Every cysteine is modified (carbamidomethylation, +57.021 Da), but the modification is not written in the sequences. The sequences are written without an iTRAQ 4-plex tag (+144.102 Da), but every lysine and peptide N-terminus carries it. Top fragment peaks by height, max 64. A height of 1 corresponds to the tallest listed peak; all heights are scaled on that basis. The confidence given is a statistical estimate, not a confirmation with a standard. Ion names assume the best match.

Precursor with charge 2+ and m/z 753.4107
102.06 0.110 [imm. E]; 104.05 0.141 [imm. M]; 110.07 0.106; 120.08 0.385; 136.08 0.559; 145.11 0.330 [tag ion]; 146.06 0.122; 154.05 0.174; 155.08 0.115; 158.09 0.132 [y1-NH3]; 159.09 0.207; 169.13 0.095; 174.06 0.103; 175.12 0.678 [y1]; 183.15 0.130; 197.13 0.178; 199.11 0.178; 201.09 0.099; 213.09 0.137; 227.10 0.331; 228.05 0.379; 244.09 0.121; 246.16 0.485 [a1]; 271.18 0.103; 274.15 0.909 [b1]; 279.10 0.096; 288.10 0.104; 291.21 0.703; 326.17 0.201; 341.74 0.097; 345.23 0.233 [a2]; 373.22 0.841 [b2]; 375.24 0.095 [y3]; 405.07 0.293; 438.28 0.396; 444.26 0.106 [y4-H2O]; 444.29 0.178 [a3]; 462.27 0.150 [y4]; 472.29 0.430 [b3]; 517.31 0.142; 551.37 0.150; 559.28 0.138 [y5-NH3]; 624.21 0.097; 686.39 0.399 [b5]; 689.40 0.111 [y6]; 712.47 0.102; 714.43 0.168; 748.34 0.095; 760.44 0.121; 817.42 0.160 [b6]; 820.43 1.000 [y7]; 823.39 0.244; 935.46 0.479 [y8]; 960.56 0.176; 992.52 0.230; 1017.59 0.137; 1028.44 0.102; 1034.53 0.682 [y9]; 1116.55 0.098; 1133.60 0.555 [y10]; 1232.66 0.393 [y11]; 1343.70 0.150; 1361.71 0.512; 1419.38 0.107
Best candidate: EVVVN[Deamidated]MLNSLSR
Confidence: 0.99
Mods: deamidation on N5; Molecular formula: C61[13C]3H112N17[15N]O21S; Calculated mass: 1504.8041 Da; Bonds covered: 9 of 11; Source protein: Sperm microtubule inner protein 6 (SPMIP6, Q2MH31); Organism: Mus musculus; Observed mass: 1504.807 Da

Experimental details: Origin (species): Mus musculus. Recorded for this sample: material: sperm; itraq mix: Cmtm4 knockout and wild type. Protein cleavage by trypsin. The peptides were measured on Q Exactive.